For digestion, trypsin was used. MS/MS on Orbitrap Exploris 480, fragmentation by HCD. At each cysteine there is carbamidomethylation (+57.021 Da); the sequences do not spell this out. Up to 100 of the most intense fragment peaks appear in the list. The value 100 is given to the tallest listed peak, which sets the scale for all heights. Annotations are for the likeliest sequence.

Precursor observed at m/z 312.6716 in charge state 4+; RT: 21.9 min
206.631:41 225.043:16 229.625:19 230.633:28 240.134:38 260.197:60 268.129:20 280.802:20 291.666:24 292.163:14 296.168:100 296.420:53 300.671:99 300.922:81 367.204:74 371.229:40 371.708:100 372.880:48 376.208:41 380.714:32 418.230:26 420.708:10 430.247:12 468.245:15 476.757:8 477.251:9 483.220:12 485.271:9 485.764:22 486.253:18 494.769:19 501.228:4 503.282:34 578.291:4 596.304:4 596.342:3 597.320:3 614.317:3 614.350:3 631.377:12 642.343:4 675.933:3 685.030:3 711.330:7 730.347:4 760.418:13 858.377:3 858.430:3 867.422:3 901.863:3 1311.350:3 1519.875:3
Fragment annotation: 371.708 -> y6-H2O++; 260.197 -> y2; 372.880 -> y9+++; 371.229 -> y3-H2O; 503.282 -> y4; 380.714 -> y6++; 485.764 -> y8-H2O++; 494.769 -> y8++; 486.253 -> y4-NH3; 760.418 -> y6; 430.247 -> y7++; 631.377 -> y5; 485.271 -> y4-H2O; 501.228 -> internal EKNE; 614.350 -> y5-NH3
Peptide: MKEVEKNEIK (99%)
Modified residues: none
Formula: C53H94N14O18S
Cleavages seen: 7 of 9
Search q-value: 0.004
Order taken from the database: N7-E8, I9-K10